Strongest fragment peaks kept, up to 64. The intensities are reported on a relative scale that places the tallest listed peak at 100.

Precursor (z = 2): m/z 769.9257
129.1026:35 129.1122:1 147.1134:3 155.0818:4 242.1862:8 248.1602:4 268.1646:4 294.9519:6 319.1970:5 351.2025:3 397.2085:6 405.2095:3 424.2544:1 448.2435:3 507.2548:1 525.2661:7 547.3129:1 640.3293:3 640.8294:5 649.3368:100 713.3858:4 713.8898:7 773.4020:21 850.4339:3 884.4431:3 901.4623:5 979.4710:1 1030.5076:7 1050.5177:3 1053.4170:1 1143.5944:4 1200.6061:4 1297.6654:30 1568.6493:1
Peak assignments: {"147.1134": "y1+", "248.1602": "y2+", "319.1970": "y3+", "448.2435": "y4+", "547.3129": "y5+", "773.4020": "y7+", "901.4623": "y8+", "1030.5076": "y9+", "1143.5944": "y10+", "1200.6061": "y11+", "1297.6654": "y12+", "649.3368": "y12++", "713.3858": "y13++", "242.1862": "b2+", "129.1026": "y1-H2O+", "884.4431": "y8-NH3+", "640.3293": "y12-H2O++", "640.8294": "y12-NH3++", "155.0818": "int PG", "268.1646": "int PGL", "397.2085": "int PGLE", "525.2661": "int PGLEQ", "713.8898": "y13++ iso1"}
Possible peptides:
#1 LKPGLEQPEVEATK, secure
Modifications: none; Molecular formula: C68H115N17O23; Monoisotopic mass: 1537.8352 Da; Precursor error: +1.1 ppm; Cleavages seen: 12 of 13; Protein: Mevalonate kinase (MVK, Q03426); Residues: 344-357; Measured neutral mass: 1537.837 Da

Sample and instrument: Derived from Homo sapiens. Ions fragmented via HCD.